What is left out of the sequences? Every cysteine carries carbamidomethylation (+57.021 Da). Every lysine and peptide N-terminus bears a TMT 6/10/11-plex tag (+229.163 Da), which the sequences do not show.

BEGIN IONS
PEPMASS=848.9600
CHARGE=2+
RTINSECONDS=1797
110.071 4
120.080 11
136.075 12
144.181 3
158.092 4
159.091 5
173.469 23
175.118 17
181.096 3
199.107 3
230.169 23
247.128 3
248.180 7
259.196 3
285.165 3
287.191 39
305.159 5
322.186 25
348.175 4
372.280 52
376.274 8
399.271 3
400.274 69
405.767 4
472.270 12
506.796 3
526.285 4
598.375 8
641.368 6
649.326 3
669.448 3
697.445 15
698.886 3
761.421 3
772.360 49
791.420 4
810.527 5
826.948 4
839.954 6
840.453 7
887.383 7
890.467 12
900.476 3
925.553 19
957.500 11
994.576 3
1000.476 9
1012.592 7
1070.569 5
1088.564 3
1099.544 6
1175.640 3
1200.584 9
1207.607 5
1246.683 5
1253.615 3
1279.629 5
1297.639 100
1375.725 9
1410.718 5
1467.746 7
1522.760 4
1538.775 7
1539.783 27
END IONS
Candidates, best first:
  GIPTVIDSYAEFR, almost certain, 99%
Formula: C75[13C]4H122N17[15N]O23
Observed mass: 1695.905 Da
Identified fragments:
y1: 175.12
y2: 322.19
y6: 772.36
y7: 887.38
y8: 1000.48
y9: 1099.54
y10: 1200.58
y11: 1297.64
y11++: 649.33
y12: 1410.72
b1: 287.19
b2: 400.27
b4: 598.38
b5: 697.45
b6: 810.53
b7: 925.55
b8: 1012.59
b9: 1175.64
b10: 1246.68
b11: 1375.73
y1-NH3: 158.09
y2-NH3: 305.16
y11-H2O: 1279.63
b8-H2O: 994.58
a1: 259.20
a2: 372.28
a5: 669.45
parent-H2O++: 839.95
int. PT-H2O: 181.10
int. PT: 199.11
int. PTVID: 526.29
imm. F: 120.08
imm. Y: 136.08
cleaved tag: 230.17
parent-H2O++ isotope: 840.45

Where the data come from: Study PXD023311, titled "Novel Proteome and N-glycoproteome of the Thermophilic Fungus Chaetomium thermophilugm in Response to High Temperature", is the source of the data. Sample: Thermochaetoides thermophila. Experimental condition: strain: CGMCC 3.17990; material: mycelium; medium: CCM medium; time: 3 days growth; temperature: 30, 50 and 55 °C mixed in one TMT set; fraction: 4. The proteins were cleaved with trypsin. These are HCD spectra acquired on Q Exactive Plus.